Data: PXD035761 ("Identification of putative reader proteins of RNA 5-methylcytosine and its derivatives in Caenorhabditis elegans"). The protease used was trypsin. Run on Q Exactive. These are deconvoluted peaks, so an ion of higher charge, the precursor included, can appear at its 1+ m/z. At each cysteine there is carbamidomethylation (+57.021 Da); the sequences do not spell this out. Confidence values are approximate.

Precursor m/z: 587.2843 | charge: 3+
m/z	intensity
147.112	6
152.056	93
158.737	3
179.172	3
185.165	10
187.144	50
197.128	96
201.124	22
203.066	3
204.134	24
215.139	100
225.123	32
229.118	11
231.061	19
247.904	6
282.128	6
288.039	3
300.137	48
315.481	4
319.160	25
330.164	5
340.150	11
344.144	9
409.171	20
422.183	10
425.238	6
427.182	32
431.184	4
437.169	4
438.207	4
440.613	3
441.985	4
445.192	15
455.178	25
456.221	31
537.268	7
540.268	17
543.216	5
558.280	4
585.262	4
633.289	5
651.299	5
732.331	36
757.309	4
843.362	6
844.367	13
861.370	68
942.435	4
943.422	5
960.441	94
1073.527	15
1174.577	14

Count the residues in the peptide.
A total of 15 residues.

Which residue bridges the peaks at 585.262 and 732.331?
The spacing of 147.069 matches phenylalanine (F), whose residue mass is 147.068.

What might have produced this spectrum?
ELDDLTLVEFEHN[Deamidated]GK
Confidence: firm
Alternatives: none close

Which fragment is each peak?
a2 at 215.14; y8 at 960.44; y7 at 861.37; y6 at 732.33; b2-H2O at 225.12; y4 at 456.22; b4-H2O at 455.18; y3 at 319.16; y2 at 204.13; internal-LD-CO at 201.12; internal-DD at 231.06; y9 at 1073.53; internal-DDLT at 445.19; y10 at 1174.58; b3-H2O at 340.15; internal-LD at 229.12; y7-H2O(2+) at 422.18; internal-LDD at 344.14; y9(2+) at 537.27; y7-H2O at 843.36; y1 at 147.11; internal-EFEH at 543.22; a3 at 330.16; y8-NH3 at 943.42; y8-H2O at 942.44; y5 at 585.26; y7(2+) at 431.18; y4-H2O at 438.21; internal-DD-CO at 203.07